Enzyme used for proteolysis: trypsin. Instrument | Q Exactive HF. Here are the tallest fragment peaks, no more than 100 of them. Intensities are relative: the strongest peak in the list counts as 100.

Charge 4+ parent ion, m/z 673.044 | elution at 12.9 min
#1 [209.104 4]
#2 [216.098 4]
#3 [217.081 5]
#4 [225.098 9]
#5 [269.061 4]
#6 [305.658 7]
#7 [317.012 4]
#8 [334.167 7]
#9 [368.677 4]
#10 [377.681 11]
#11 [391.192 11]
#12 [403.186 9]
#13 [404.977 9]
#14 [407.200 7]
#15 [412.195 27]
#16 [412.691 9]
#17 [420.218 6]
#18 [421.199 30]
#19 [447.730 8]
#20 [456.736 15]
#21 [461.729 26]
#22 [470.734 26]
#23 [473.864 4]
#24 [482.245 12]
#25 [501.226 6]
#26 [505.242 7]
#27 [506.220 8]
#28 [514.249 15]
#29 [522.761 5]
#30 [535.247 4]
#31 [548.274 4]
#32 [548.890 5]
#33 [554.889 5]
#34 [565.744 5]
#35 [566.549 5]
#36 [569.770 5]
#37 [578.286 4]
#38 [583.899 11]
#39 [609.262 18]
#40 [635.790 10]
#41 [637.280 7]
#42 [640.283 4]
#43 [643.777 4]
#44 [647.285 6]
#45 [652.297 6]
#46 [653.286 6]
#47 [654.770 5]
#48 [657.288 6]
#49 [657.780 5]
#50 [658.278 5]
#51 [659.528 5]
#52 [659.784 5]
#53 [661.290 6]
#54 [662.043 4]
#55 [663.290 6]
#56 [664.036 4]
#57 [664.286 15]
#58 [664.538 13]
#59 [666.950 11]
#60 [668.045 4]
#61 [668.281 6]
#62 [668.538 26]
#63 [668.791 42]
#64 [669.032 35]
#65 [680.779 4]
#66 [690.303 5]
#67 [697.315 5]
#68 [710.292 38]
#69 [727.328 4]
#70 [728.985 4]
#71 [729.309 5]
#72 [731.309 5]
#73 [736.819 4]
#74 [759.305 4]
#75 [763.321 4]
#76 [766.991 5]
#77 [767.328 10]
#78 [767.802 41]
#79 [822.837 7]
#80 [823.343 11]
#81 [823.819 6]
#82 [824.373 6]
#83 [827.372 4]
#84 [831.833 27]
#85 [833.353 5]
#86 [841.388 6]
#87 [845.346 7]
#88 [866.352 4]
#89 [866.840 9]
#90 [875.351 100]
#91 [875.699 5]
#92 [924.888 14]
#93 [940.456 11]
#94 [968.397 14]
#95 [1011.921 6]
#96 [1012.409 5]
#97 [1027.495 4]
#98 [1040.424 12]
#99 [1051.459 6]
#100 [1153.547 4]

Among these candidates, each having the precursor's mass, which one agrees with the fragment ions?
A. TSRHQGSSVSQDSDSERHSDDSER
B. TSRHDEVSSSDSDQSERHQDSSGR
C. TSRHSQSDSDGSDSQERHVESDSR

A, namely TSRHQGSSVSQDSDSERHSDDSER. Matching the b and y ions to the spectrum gives 33 for A, 1 for B and 2 for C.

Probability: 0.99
Matched peaks: 216.098 internal SQ | 217.081 internal SE | 225.098 internal HS | 305.658 b5(2+) | 334.167 b6(2+) | 368.677 b7-18(2+) | 377.681 b7(2+) | 391.192 y3 | 412.195 b8-18(2+) | 412.691 b8-17(2+) | 421.199 b8(2+) | 461.729 b9-18(2+) | 470.734 b9(2+) | 473.864 y12(3+) | 482.245 b4 | 501.226 y8(2+) | 505.242 b10-18(2+) | 506.220 y4 | 514.249 b10(2+) | 554.889 y14(3+) | 565.744 y9(2+) | 569.770 b11-17(2+) | 578.286 b11(2+) | 583.899 y15(3+) | 609.262 y10(2+) | 635.790 b12(2+) | 657.780 y11-18(2+) | 658.278 y11-18(2+) 13C | 661.290 b18(3+) | 668.538 parent-18(4+) | 668.791 parent-17(4+) | 690.303 b19(3+) | 710.292 y12(2+) | 736.819 b14(2+) | 759.305 y13-17(2+) | 766.991 b21(3+) | 767.328 b21(3+) 13C | 767.802 y13(2+) | 822.837 y14-18(2+) | 823.343 y14-18(2+) 13C | 824.373 b8-17 | 831.833 y14(2+) | 841.388 b8 | 845.346 y7 | 866.352 y15-18(2+) | 866.840 y15-17(2+) | 875.351 y15(2+) | 924.888 y16(2+) | 940.456 b9 | 968.397 y17(2+) | 1011.921 y18(2+) | 1027.495 b10 | 1040.424 y19(2+)